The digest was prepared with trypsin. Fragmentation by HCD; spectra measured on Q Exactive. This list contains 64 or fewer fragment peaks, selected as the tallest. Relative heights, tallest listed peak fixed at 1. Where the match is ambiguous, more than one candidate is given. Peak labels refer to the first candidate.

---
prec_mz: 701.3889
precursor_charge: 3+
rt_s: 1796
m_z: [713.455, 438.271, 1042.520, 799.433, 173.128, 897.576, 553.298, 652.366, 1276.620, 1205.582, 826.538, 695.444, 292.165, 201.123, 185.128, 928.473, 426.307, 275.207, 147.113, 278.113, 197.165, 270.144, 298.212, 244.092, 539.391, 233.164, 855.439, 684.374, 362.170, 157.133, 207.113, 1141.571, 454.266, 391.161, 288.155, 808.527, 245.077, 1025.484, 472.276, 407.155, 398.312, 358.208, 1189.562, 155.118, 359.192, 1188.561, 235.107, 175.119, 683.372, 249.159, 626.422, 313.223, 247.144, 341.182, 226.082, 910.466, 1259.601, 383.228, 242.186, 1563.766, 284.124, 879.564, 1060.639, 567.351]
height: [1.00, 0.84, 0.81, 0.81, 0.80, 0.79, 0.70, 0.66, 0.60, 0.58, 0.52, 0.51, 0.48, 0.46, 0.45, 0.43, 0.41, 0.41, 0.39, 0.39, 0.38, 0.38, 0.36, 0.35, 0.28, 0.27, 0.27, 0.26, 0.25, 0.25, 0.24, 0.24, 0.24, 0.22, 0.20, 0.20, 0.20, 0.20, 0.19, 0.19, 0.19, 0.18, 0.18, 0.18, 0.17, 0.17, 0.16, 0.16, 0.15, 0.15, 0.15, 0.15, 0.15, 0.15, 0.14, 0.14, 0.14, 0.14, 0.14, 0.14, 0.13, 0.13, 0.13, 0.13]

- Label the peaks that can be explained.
  - y1 +K, 147.113
- y2 +K, 275.207
- y3 +Y, 438.271
- y4 +D, 553.298
- y5 +V, 652.366
- y6 +F, 799.433
- y7 +E, 928.473
- y8 +N, 1042.520
- y9 +Y, 1205.582
- y10 +A, 1276.620
- y13 +SSI, 1563.766
- b2 +KI, 242.186
- b3 +A, 313.223
- b4 +I, 426.307
- b5 +L, 539.391
- b6 +S, 626.422
- b7 +S, 713.455
- b8 +I, 826.538
- b9 +A, 897.576
- b10 +Y, 1060.639
- y7-H2O, 910.466
- y8-NH3, 1025.484
- y9-NH3, 1188.561
- y10-NH3, 1259.601
- b7-H2O, 695.444
- b8-H2O, 808.527
- b9-H2O, 879.564
- a4, 398.312
- int IA-CO, 157.133
- int LS-CO, 173.128
- int IA, 185.128
- int LS, 201.123
- int AY-CO, 207.113
- int NE-H2O, 226.082
- int AY, 235.107
- int NE, 244.092
- int FV, 247.144
- int LSS-H2O, 270.144
- int YN, 278.113
- int LSS, 288.155
- int YK, 292.165
- int IAI, 298.212
- int SSIA, 359.192
- int FVD, 362.170
- int NEF, 391.161
- int YNE, 407.155
- y9-NH3 isotope, 1189.562

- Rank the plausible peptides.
  KIAILSSIAYNEFVDYKK (very strong)